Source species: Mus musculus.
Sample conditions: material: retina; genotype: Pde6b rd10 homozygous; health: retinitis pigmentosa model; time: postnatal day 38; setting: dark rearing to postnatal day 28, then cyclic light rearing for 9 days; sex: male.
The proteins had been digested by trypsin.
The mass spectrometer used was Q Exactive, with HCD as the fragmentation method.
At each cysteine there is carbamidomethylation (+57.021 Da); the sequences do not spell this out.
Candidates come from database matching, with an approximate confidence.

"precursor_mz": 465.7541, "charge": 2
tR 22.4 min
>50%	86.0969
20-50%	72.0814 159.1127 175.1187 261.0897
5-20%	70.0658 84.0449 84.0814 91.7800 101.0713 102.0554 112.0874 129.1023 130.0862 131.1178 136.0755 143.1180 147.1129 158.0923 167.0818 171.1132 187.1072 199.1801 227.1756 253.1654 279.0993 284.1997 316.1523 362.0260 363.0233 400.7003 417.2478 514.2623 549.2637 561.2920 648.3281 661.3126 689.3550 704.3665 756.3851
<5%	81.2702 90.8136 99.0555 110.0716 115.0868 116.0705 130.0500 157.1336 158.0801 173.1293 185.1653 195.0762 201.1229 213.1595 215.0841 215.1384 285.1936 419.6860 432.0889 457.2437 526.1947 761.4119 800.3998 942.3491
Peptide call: TVQQGEIR
Certainty: weak, 40%
Observed mass: 929.494 Da
Fragment ions: 175.1187 -> y1 | 417.2478 -> y3 | 201.1229 -> b2 | 457.2437 -> b4 | 514.2623 -> b5 | 756.3851 -> b7 | 158.0923 -> y1-NH3 | 173.1293 -> a2 | 72.0814 -> imm(V) | 84.0449 -> imm(E-H2O) | 86.0969 -> imm(L/I) | 101.0713 -> imm(Q) | 102.0554 -> imm(E) | 112.0874 -> imm(R-NH3)